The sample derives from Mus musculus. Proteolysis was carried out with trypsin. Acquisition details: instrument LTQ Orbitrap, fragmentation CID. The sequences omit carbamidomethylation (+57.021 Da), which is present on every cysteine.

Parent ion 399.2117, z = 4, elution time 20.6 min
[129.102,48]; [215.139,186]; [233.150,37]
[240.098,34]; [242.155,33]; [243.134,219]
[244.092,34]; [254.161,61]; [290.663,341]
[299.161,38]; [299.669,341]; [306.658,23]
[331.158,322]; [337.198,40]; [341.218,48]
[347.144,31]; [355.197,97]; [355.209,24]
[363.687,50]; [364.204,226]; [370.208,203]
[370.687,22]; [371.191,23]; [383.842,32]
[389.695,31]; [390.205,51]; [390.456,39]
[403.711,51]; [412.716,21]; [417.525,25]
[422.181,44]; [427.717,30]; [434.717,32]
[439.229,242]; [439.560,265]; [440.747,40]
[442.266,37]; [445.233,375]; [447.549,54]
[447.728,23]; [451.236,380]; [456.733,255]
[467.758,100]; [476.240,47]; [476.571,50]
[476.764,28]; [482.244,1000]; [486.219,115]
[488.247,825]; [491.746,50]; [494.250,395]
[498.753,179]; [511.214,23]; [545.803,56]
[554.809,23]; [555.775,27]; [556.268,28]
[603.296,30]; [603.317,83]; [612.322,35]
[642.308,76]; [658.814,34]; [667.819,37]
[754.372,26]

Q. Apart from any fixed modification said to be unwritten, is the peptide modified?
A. No modifications to list.

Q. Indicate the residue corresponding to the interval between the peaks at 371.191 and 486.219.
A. Measured gap 115.028 versus residue mass 115.027: a match to aspartate (D).

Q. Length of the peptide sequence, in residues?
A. 14 residues in total.

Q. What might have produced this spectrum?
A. IEQDGVKPEDKAHK, probability 0.99

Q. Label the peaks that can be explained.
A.
mz,ion
355.209,y3 +AHK
242.155,y4++ +K
299.669,y5++ +D
412.716,y7++ +PE
476.764,y8++ +K
554.809,y10++ +GV
370.208,y10+++
612.322,y11++ +D
451.236,y12+++ +Q
494.250,y13+++ +E
243.134,b2 +IE
371.191,b3 +Q
486.219,b4 +D
642.308,b6 +GV
498.753,b9++ +KPE
556.268,b10++ +D
129.102,y1-H2O
337.198,y3-H2O
290.663,y5-H2O++
403.711,y7-H2O++
467.758,y8-H2O++
545.803,y10-H2O++
603.317,y11-H2O++
215.139,a2
355.197,internal-KPE